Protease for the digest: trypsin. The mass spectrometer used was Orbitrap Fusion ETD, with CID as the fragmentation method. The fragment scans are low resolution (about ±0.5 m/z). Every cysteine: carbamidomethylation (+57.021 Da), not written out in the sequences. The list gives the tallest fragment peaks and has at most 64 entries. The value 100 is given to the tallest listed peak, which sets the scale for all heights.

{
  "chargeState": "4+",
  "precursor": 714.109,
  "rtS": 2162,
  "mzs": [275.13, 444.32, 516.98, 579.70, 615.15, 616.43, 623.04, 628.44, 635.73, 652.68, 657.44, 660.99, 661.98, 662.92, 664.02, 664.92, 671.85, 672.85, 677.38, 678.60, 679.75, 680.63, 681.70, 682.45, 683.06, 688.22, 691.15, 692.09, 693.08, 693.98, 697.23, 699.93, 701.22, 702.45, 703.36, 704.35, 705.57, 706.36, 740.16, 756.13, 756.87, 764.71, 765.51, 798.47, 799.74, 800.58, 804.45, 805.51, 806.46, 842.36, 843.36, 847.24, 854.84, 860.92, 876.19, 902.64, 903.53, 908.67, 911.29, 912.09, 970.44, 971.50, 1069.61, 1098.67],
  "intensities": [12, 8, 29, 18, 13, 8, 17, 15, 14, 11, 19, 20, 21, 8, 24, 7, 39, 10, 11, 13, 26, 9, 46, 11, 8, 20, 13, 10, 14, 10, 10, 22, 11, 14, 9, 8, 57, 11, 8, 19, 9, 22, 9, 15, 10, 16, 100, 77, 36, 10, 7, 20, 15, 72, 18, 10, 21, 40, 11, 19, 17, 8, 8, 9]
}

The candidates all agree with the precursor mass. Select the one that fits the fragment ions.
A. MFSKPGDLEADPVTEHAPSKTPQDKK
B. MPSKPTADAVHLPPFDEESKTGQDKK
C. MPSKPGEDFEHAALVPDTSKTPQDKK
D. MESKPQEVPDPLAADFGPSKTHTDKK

Which one? C, MPSKPGEDFEHAALVPDTSKTPQDKK. In terms of matched b and y ions, the counts are 8 for A, 9 for B, 21 for C and 8 for D.

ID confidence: 99%
Ion assignments: 275.13 [y2]; 444.32 [b4]; 516.98 [y9^2]; 615.15 [y5]; 616.43 [y17-18^3]; 628.44 [b11^2]; 664.02 [b12^2]; 671.85 [y18^3]; 764.71 [y14^2]; 804.45 [y22^3]; 842.36 [b8]; 911.29 [b17^2]; 1069.61 [b20^2]